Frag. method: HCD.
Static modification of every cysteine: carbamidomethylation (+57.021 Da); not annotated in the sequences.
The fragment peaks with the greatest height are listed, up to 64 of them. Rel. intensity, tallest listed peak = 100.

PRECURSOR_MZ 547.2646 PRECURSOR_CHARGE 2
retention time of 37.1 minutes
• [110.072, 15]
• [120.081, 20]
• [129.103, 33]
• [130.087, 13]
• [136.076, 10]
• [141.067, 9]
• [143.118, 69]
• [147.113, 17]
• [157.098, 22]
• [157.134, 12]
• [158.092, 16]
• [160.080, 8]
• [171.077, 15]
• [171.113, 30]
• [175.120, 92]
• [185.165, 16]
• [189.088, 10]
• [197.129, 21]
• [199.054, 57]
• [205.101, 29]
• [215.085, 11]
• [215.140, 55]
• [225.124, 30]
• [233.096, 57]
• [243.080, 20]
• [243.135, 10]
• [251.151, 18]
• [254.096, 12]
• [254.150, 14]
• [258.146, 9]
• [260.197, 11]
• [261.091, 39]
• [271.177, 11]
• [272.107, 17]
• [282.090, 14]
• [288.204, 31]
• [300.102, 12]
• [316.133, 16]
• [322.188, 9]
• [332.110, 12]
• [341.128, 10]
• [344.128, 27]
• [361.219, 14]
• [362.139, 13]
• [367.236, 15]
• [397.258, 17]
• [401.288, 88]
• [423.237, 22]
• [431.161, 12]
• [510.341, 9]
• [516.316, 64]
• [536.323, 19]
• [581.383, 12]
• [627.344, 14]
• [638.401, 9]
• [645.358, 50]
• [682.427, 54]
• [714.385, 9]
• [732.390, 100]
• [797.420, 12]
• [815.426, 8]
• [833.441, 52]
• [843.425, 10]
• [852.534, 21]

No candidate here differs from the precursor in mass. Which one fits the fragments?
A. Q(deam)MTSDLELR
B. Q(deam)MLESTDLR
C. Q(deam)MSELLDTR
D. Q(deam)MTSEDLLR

It's D: Q(deam)MTSEDLLR.

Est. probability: 99%
What each peak is: 732.390: y6, 175.120: y1, 401.288: y3, 516.316: y4, 233.096: a2, 833.441: y7, 645.358: y5, 261.091: b2, 288.204: y2, 344.128: b3-H2O, 243.080: b2-H2O, 158.092: y1-NH3, 171.077: TS-H2O internal, 627.344: y5-H2O, 362.139: b3, 332.110: SED internal, 431.161: b4-H2O, 271.177: y2-NH3, 189.088: TS internal, 714.385: y6-H2O, 815.426: y7-H2O